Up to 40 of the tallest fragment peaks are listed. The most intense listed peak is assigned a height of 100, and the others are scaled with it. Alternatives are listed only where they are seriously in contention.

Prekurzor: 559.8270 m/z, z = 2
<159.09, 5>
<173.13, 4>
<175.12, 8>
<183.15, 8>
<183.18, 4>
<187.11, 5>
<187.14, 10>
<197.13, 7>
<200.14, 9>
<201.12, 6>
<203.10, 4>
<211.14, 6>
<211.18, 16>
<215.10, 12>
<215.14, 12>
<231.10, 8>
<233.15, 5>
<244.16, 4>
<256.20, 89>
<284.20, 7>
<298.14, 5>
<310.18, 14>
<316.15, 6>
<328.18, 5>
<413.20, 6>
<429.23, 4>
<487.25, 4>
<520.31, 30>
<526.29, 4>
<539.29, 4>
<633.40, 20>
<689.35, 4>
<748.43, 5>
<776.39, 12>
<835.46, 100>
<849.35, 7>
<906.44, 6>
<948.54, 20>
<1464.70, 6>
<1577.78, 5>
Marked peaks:
173.13	internal IS-CO
183.15	internal LP-CO
201.12	internal IS
211.14	internal LP
256.20	a2
284.20	b2
298.14	internal ISD-H2O
310.18	y2
316.15	internal ISD
413.20	internal SDLP
429.23	internal ISDL
520.31	y4
633.40	y5
748.43	y6
835.46	y7
948.54	y8
Candidates, best first:
1) (cam)-LISDLPIYK: 80%

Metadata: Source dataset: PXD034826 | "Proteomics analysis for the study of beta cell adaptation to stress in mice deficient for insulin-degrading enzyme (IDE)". The material is from Mus musculus. Sample conditions: strain: NOD; material: pancreatic islets. Digested with trypsin. Instrument: timsTOF. The software merged each recognised isotope cluster into one peak at charge 1.